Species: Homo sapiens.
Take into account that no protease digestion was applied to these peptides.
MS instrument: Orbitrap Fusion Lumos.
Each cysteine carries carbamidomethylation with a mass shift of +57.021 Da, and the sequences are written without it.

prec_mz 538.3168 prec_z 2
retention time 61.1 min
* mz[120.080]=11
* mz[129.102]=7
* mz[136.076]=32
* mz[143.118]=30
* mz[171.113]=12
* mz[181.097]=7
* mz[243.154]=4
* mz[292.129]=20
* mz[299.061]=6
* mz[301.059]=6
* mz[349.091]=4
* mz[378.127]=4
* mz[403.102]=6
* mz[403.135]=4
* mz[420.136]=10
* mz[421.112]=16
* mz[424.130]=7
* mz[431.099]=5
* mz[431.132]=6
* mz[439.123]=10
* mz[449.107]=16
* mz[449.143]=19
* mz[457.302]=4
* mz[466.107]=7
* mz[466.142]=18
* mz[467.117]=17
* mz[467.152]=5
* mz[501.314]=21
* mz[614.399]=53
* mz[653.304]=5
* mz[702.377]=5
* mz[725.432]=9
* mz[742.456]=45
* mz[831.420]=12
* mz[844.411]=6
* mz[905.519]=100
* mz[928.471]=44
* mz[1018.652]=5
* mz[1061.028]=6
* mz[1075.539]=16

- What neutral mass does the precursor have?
  1074.619 Da [(m/z − 1.00728) × 2].

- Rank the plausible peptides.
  {"AVYQINVLR": 0.99}

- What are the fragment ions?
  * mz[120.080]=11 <?>
* mz[129.102]=7 <?>
* mz[136.076]=32 <imm(Y)>
* mz[143.118]=30 <a2>
* mz[171.113]=12 <b2>
* mz[181.097]=7 <?>
* mz[243.154]=4 <?>
* mz[292.129]=20 <internal YQ>
* mz[299.061]=6 <?>
* mz[301.059]=6 <?>
* mz[349.091]=4 <?>
* mz[378.127]=4 <?>
* mz[403.102]=6 <?>
* mz[403.135]=4 <?>
* mz[420.136]=10 <?>
* mz[421.112]=16 <?>
* mz[424.130]=7 <?>
* mz[431.099]=5 <?>
* mz[431.132]=6 <?>
* mz[439.123]=10 <?>
* mz[449.107]=16 <?>
* mz[449.143]=19 <?>
* mz[457.302]=4 <?>
* mz[466.107]=7 <?>
* mz[466.142]=18 <?>
* mz[467.117]=17 <?>
* mz[467.152]=5 <?>
* mz[501.314]=21 <y4>
* mz[614.399]=53 <y5>
* mz[653.304]=5 <?>
* mz[702.377]=5 <?>
* mz[725.432]=9 <y6-17>
* mz[742.456]=45 <y6>
* mz[831.420]=12 <?>
* mz[844.411]=6 <?>
* mz[905.519]=100 <y7>
* mz[928.471]=44 <?>
* mz[1018.652]=5 <?>
* mz[1061.028]=6 <?>
* mz[1075.539]=16 <?>